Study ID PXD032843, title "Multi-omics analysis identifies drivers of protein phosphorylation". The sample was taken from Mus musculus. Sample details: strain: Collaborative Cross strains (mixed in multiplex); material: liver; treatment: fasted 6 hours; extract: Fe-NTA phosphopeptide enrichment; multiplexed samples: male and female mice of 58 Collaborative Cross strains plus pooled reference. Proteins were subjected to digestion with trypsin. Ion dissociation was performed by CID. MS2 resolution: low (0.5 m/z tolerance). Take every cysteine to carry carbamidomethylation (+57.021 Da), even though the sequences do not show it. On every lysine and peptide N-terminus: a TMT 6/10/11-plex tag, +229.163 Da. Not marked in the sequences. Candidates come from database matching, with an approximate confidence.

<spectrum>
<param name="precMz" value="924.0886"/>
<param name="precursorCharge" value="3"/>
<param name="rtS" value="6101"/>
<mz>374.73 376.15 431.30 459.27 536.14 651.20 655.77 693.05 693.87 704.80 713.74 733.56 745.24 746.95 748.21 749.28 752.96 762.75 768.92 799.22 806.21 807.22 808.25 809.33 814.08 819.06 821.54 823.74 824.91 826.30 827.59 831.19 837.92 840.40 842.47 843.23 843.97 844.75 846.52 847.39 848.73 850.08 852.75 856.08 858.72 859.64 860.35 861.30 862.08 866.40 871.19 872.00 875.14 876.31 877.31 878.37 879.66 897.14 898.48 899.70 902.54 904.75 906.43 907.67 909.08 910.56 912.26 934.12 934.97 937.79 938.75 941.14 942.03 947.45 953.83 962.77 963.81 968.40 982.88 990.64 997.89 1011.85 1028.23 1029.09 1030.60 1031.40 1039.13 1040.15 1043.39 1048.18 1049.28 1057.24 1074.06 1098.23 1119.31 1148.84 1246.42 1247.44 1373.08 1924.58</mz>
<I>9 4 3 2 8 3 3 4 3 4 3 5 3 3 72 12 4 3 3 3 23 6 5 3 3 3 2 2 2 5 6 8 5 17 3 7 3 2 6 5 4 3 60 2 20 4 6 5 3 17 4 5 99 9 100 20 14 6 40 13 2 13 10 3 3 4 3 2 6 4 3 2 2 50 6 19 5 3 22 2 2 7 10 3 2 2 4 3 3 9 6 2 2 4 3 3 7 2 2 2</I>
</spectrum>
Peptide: GGDYALAPGSQTS(ph)DLS(ph)LPDCK
Reliability: 0.75
Not ruled out: GGDYALAPGSQT(ph)SDLS(ph)LPDCK (0.20)
The site of the modification is ambiguous.
Observed mass: 2769.244 Da
Fragment annotation, assuming the first:
m/z 877.31: b7
m/z 748.21: y4
m/z 947.45: y14++
m/z 898.48: y14-H3PO4++ or y13++
m/z 806.21: b6 or b14-H2O++
m/z 982.88: y15++
m/z 878.37: b7 iso1
m/z 962.77: b17-H3PO4++
m/z 749.28: y4 iso1
m/z 1028.23: y6
m/z 906.43: b16-H3PO4++
m/z 374.73: y4++
m/z 536.14: y2
m/z 1246.42: b11
m/z 376.15: y1
m/z 651.20: y3
m/z 713.74: y10-H3PO4++
m/z 1043.39: y7-H3PO4
m/z 1148.84: b20-H3PO4++
m/z 762.75: y10++
m/z 1029.09: y6 iso1
m/z 1031.40: b9
m/z 1247.44: b11 iso1